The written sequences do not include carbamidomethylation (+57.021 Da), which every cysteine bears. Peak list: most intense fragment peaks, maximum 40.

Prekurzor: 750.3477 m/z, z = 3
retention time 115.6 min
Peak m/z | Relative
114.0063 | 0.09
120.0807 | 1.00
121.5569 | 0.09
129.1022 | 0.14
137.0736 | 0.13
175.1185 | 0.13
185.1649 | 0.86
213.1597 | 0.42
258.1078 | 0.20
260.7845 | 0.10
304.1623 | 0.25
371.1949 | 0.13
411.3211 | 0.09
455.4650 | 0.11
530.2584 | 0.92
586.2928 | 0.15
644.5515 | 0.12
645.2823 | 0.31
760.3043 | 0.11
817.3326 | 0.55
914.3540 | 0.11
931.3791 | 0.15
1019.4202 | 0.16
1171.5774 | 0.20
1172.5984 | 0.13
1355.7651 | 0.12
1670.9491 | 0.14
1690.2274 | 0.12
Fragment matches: 175.1185 -> y1 +R, 304.1623 -> y2 +E, 530.2584 -> y4 +PE, 645.2823 -> y5 +D, 760.3043 -> y6 +D, 817.3326 -> y7 +G, 931.3791 -> y8 +N, 213.1597 -> b2 +VL, 1171.5774 -> b10, 586.2928 -> b10^2, 914.3540 -> y8-NH3, 185.1649 -> a2, 258.1078 -> EQ internal, 371.1949 -> LEQ internal, 120.0807 -> imm(F)
Leading candidate: VLEQIKDETDFNGDDPEER (prob. 99%)
Molecular formula: C94H145N25O39
Error: +3.6 ppm
Bonds covered: 9 of 18
Protein: Uncharacterized protein (LOC112293625, A9SIC8)
Organism: Physcomitrium patens

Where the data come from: The origin of the sample is Physcomitrium patens. Experimental condition: material: protonema; treatment: low light; mixed genotypes: wild type background (plastid roGFP2 sensor line) and gr1 knockout. The digestion used trypsin. Acquisition details: instrument Q Exactive, fragmentation HCD.